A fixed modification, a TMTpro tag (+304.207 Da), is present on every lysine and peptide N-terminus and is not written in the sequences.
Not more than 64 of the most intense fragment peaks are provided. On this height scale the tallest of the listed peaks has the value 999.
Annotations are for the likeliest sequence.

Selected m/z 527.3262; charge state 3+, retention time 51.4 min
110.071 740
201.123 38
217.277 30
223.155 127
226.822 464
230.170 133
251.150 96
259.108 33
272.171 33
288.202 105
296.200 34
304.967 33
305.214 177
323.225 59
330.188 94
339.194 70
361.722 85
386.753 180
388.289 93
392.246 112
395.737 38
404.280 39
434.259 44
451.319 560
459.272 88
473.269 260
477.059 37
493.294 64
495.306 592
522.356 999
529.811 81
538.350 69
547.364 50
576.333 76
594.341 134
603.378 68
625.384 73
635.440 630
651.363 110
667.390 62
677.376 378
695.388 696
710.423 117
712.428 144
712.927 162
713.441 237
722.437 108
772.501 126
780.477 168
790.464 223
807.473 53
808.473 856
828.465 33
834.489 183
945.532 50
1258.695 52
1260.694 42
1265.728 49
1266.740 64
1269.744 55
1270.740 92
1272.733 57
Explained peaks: y1 +K at 451.32, y2 +A at 522.36, y3 +L at 635.44, y4 +H at 772.50, y4(2+) at 386.75, b1 +S at 392.25, b2 +T at 493.29, b3 +T at 594.34, b4 +T at 695.39, b5 +L at 808.47, b6 +H at 945.53, b6(2+) at 473.27, b7(2+) +L at 529.81, b3-H2O at 576.33, b4-H2O at 677.38, b5-H2O at 790.46, a4 at 667.39, a5 at 780.48, LH-CO internal at 223.16, LH internal at 251.15, immonium H at 110.07, cleaved tag at 305.21
Possible peptides:
#1 STTTLHLAK [0.99]
Modified residues: only the fixed ones
Observed mass: 1578.957 Da

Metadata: The sample derives from Bdellovibrio bacteriovorus HD100. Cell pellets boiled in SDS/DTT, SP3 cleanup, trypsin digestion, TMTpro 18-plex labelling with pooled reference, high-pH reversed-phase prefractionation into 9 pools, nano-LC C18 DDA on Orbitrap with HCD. Experimental condition: strain: HD100 and K-12 MG1655; material: cell pellet; genotype: wild type; medium: Ca/HEPES buffer. The peptides come from proteins digested with trypsin. The peptides were measured on Orbitrap Fusion Lumos.